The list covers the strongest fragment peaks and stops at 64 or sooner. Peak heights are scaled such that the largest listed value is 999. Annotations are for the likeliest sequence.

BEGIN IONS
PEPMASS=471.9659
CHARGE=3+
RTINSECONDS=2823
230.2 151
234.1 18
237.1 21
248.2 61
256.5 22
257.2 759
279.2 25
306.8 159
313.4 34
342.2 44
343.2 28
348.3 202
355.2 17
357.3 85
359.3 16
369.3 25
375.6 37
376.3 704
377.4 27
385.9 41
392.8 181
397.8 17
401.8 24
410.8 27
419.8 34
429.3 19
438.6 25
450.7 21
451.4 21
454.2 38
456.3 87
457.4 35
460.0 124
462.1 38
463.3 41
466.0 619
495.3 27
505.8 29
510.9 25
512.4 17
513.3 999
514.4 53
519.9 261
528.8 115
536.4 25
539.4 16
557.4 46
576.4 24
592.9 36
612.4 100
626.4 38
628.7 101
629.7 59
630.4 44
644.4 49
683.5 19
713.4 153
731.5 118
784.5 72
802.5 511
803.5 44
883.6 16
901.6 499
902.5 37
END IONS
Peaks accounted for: y1 = 376.3; y2 = 513.3; y2^2 = 257.2; y3 = 612.4; y3^2 = 306.8; y4 = 683.5; y4^2 = 342.2; y5^2 = 385.9; y8^2 = 536.4; b2 = 456.3; b3 = 557.4; b4 = 644.4; b5 = 731.5; b6 = 802.5; b6^2 = 401.8; b7 = 901.6; b7^2 = 451.4; b8^2 = 519.9; y2-H2O = 495.3; b4-H2O = 626.4; b5-H2O = 713.4; b5-H2O^2 = 357.3; b6-H2O = 784.5; b6-H2O^2 = 392.8; precursor-H2O^3 = 466.0; y1 13C = 377.4; b2 13C = 457.4; y2 13C = 514.4; b6 13C = 803.5; b7 13C = 902.5
Best match: [TMT6plex]-LLTSSAVHK[TMT6plex]
Est. probability: 99%
Elemental formula: C58[13C]8H114N14[15N]2O17
Precursor error: +0.1 ppm
Share of listed intensity explained: 79%
Bonds covered: 8 of 8
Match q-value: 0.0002
Organism: Homo sapiens
Neutral mass: 1412.876 Da
Order not fixed by the main ion series: none

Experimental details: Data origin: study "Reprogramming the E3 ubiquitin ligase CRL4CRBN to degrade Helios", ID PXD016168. Source organism: Homo sapiens. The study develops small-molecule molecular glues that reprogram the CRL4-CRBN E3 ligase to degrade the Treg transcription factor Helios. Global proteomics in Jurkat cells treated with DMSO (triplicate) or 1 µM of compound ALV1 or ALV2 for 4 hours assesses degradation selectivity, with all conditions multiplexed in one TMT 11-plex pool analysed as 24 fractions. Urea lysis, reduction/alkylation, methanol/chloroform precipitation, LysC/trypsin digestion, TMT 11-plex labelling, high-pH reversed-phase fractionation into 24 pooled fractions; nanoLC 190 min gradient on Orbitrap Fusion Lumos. Sample details: run type: fraction series; strain: Jurkat; material: cells; health: T-cell acute lymphoblastic leukemia cell line; time: 4 hours; tmt channels: vehicle (DMSO) x3, ALV1 1 µM, ALV2 1 µM; fraction: 9. The protease used was trypsin. The instrument in this experiment was Orbitrap Fusion Lumos; ions were fragmented by CID. Expect fragment mass errors of up to 0.5 m/z.